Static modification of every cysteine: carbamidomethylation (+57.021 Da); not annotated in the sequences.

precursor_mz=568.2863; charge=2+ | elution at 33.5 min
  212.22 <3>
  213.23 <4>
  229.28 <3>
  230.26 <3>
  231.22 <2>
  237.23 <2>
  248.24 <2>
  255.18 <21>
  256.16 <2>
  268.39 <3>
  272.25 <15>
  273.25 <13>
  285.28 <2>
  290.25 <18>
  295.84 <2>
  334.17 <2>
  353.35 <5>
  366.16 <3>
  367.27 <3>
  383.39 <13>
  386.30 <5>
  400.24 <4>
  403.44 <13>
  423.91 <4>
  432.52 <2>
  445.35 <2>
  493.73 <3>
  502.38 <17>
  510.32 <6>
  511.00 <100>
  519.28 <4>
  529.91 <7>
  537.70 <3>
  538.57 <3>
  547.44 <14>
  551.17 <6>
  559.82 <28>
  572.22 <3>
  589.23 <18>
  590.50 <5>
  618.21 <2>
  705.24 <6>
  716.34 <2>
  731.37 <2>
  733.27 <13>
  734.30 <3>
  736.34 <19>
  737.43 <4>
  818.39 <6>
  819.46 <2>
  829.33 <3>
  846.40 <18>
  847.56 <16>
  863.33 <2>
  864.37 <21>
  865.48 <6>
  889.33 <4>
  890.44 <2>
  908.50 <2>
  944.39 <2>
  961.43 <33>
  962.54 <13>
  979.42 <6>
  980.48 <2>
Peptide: DRQFWLDR (99%)
Modified residues: none | Formula: C51H74N16O14 | Protein match: Dimodular nonribosomal peptide synthase (dhbF, P45745) | Location: 195-202 | Residues the ladder does not order: none
Annotation:
  212.22 <3> <?>
  213.23 <4> <?>
  229.28 <3> <?>
  230.26 <3> <?>
  231.22 <2> <?>
  237.23 <2> <?>
  248.24 <2> <?>
  255.18 <21> <b2-NH3+>
  256.16 <2> <?>
  268.39 <3> <?>
  272.25 <15> <b2+>
  273.25 <13> <?>
  285.28 <2> <?>
  290.25 <18> <y2+>
  295.84 <2> <?>
  334.17 <2> <?>
  353.35 <5> <?>
  366.16 <3> <?>
  367.27 <3> <?>
  383.39 <13> <b3-NH3+>
  386.30 <5> <?>
  400.24 <4> <b3+>
  403.44 <13> <y3+>
  423.91 <4> <?>
  432.52 <2> <?>
  445.35 <2> <?>
  493.73 <3> <?>
  502.38 <17> <?>
  510.32 <6> <?>
  511.00 <100> <y7++>
  519.28 <4> <a4+>
  529.91 <7> <?>
  537.70 <3> <?>
  538.57 <3> <?>
  547.44 <14> <b4+>
  551.17 <6> <?>
  559.82 <28> <?>
  572.22 <3> <y4-NH3+>
  589.23 <18> <y4+>
  590.50 <5> <?>
  618.21 <2> <?>
  705.24 <6> <?>
  716.34 <2> <b5-NH3+>
  731.37 <2> <?>
  733.27 <13> <b5+>
  734.30 <3> <b5+ 13C>
  736.34 <19> <y5+>
  737.43 <4> <y5+ 13C>
  818.39 <6> <?>
  819.46 <2> <?>
  829.33 <3> <b6-NH3+>
  846.40 <18> <b6+>
  847.56 <16> <?>
  863.33 <2> <?>
  864.37 <21> <y6+>
  865.48 <6> <y6+ 13C>
  889.33 <4> <?>
  890.44 <2> <?>
  908.50 <2> <?>
  944.39 <2> <b7-NH3+>
  961.43 <33> <b7+>
  962.54 <13> <b7+ 13C>
  979.42 <6> <?>
  980.48 <2> <?>

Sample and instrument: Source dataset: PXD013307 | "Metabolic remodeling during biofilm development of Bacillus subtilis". Sample: Bacillus subtilis subsp. subtilis NCIB 3610 = ATCC 6051 = DSM 10. Recorded for this sample: strain: NCIB 3610; material: pellicle biofilm cells; time: 28 h. Digest: trypsin. Fragment ions were generated by HCD. Fragment tolerance: 0.5 m/z.